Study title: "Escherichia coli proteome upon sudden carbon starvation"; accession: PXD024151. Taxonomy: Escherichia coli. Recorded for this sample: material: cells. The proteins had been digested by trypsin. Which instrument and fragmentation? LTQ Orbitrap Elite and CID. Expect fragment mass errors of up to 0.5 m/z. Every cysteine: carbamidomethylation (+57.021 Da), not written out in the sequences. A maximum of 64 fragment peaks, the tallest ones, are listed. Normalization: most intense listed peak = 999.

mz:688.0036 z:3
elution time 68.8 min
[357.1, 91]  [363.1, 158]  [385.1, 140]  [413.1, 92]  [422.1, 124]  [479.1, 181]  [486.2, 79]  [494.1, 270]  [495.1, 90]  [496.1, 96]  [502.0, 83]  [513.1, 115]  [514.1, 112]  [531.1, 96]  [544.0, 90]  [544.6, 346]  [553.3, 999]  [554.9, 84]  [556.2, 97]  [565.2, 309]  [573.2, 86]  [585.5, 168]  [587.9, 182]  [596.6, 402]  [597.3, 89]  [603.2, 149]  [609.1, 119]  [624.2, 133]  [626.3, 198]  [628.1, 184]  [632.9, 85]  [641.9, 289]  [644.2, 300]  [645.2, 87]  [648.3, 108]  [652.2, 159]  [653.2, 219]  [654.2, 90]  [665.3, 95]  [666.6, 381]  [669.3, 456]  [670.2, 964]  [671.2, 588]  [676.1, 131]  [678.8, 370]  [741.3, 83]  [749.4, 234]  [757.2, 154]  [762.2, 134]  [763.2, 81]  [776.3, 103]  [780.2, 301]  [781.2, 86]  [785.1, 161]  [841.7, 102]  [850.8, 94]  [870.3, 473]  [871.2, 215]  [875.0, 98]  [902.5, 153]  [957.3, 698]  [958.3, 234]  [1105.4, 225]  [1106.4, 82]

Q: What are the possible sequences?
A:
1. DAQQKGEISPDINTAMTSR (high)

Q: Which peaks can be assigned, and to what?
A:
553.3	y10 2+
957.3	b9
870.3	b8
596.6	y11 2+
565.2	y5
780.2	y7
641.9	b12 2+
494.1	y4
749.4	b14 2+
958.3	b9 13C
1105.4	y10
653.2	y12 2+
871.2	b8 13C
628.1	b6
479.1	b9 2+
363.1	y3
757.2	b7
762.2	y7-H2O
850.8	b16 2+
495.1	y4 13C
781.2	y7 13C
632.9	b12-H2O 2+
1106.4	y10 13C